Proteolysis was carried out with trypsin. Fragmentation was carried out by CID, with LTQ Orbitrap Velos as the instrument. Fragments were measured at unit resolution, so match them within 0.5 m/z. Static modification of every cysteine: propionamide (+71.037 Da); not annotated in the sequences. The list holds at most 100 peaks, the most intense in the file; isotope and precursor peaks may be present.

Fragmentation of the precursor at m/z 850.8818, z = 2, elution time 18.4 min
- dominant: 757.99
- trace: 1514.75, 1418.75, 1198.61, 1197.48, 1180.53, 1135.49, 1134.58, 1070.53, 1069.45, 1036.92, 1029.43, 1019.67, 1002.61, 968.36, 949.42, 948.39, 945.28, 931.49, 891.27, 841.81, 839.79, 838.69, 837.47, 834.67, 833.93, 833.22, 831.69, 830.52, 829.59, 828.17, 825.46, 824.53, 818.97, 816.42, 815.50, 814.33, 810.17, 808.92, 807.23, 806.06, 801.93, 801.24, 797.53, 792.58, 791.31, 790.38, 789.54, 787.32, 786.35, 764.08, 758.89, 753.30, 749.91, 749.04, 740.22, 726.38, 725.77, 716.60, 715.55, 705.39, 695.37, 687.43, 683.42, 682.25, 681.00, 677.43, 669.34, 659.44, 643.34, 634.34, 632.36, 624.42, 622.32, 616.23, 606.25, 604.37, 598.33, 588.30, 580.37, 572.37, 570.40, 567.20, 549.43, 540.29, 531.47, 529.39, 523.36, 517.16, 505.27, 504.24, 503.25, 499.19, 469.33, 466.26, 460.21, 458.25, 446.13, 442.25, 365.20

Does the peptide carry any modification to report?
Yes, the peptide bears oxidation on M14.

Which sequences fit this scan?
#1 VSPGYQTNTADSGM[Oxidation]TR - 99%

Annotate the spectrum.
567.20 is y5; 749.04 is y14-H2O²⁺; 757.99 is y14²⁺; 801.24 is y15²⁺; 1069.45 is y10; 1070.53 is y10 isotope; 1197.48 is y11; 1198.61 is y11 isotope

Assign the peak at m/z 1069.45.
That's y10 at m/z 1069.45, in other words the last 10 residues (TNTADSGMTR), charge 1+.

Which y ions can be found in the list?
y5, y10, y11, y14 and y15.

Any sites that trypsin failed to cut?
No.